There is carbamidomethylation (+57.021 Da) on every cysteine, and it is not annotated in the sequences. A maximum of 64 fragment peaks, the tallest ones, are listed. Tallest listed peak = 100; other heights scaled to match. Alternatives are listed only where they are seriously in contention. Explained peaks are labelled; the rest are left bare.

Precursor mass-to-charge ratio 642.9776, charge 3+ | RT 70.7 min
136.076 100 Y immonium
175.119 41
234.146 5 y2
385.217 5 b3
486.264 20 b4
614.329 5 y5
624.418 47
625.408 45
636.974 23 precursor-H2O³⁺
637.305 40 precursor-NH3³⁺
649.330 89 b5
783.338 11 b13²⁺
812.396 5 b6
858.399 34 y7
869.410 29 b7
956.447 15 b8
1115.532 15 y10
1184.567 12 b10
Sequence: RIDTYYGSLDEHDKSK
Estimated probability: 99%
PTMs: none
Calculated mass: 1925.9119 Da
Precursor mass error: -0.5 ppm
Matched intensity: 75%
Bond coverage: 11 of 15
Source protein: Histidine-specific outer membrane porin D (opdC, Q88PP9)
Protein positions: 195-210
Protein's organism: Pseudomonas putida
Measured neutral mass: 1925.911 Da
Order not fixed by the main ion series: R1-D3, H12-D13, S15-K16

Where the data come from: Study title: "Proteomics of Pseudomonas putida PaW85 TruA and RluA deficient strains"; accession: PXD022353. The biological material was derived from Pseudomonas putida KT2440. Recorded for this sample: strain: PaW85 (KT2440 isogenic); material: whole cells; genotype: wild type; medium: M9 glucose + casamino acids; time: mid-log phase. For digestion, trypsin was used. Acquired on LTQ Orbitrap XL.